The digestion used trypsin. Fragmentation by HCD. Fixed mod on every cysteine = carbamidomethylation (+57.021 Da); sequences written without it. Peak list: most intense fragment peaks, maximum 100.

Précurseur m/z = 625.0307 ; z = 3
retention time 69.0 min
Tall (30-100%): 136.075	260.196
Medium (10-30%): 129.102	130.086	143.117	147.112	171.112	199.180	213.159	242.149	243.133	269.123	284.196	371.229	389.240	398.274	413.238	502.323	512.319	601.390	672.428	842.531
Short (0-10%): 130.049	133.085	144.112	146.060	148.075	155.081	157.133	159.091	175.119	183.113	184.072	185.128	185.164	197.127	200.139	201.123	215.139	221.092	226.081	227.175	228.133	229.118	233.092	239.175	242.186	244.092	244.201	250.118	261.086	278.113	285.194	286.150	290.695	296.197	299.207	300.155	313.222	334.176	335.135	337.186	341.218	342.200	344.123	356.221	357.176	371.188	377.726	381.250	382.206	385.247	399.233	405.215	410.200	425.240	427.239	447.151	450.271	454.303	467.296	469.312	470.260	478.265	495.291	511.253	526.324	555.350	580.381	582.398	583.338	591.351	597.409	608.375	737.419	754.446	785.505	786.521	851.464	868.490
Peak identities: 147.112 y1 +K | 260.196 y2 +I | 389.240 y3 +E | 502.323 y4 +L | 601.390 y5 +V | 672.428 y6 +A | 785.505 y7 +L | 842.531 y8 +G | 227.175 b2 +LL | 398.274 b3 +K[Carbamyl] | 512.319 b4 +N | 754.446 b6 +IE | 377.726 b6++ | 868.490 b7 +N | 129.102 y1-H2O | 130.086 y1-NH3 | 242.186 y2-H2O | 371.229 y3-H2O | 381.250 b3-NH3 | 495.291 b4-NH3 | 608.375 b5-NH3 | 737.419 b6-NH3 | 851.464 b7-NH3 | 199.180 a2 | 143.117 int(GL-CO) | 157.133 int(LA-CO) | 171.112 int(GL) | 185.128 int(LA) | 185.164 int(VL-CO) | 200.139 int(NI-CO) | 213.159 int(VL) | 215.139 int(IE-CO) | 221.092 int(YG) | 226.081 int(EN-H2O) | 228.133 int(NI) | 242.149 int(GLA) | 243.133 int(IE) | 244.092 int(EN) | 250.118 int(NY-CO) | 278.113 int(NY) | 284.196 int(LAV) | 285.194 int(LK[Carbamyl]) | 286.150 int(K[Carbamyl]N) | 334.176 int(YGL) | 335.135 int(NYG) | 341.218 int(GLAV) | 342.200 int(VLE) | 357.176 int(NIE) | 399.233 int(LK[Carbamyl]N) | 405.215 int(YGLA) | 413.238 int(AVLE) | 136.075 imm Y
Match: LLK[Carbamyl]NIENYGLAVLEIK [0.90]
Formula: C86H145N21O25
Share of listed intensity explained: 79%
Precursor neutral mass: 1872.070 Da